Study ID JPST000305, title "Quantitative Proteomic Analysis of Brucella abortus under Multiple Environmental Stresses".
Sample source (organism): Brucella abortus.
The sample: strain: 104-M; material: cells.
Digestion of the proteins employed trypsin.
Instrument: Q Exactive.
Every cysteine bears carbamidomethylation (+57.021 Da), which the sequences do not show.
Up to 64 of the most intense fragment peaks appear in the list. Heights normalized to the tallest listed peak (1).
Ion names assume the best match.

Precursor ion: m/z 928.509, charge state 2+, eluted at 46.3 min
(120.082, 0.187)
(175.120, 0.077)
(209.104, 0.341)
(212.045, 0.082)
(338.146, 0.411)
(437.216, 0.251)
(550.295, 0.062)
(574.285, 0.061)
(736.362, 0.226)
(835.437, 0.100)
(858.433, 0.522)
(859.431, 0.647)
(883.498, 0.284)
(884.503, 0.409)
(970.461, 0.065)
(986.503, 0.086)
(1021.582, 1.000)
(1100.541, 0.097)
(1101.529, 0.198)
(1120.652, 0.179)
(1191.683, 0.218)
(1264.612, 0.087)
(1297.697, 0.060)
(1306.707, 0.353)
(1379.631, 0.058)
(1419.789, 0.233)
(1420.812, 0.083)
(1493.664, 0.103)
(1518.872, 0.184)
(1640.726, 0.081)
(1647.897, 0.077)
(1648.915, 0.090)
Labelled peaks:
| m/z | ion |
|---|---|
| 175.120 | y1 +R |
| 1021.582 | y9 |
| 1120.652 | y10 +V |
| 1191.683 | y11 +A |
| 1306.707 | y12 +D |
| 1419.789 | y13 +I |
| 1518.872 | y14 +V |
| 1647.897 | y15 +E |
| 209.104 | b2 +AH |
| 338.146 | b3 +E |
| 437.216 | b4 +V |
| 550.295 | b5 +I |
| 736.362 | b7 +DA |
| 835.437 | b8 +V |
Putative peptide: AHEVIDAVPASHIVLER
How sure: almost certain
Modified residues: none
Chemical formula: C82H134N24O25
Calculated mass: 1854.9952 Da
Share of listed intensity explained: 54%
Cleavages seen: 8 of 16
Source protein: Urease accessory protein UreE (ureE, P0C144)
Organism: Brucella abortus
Precursor neutral mass: 1855.003 Da
Order taken from the database: A1-H2, P9-E16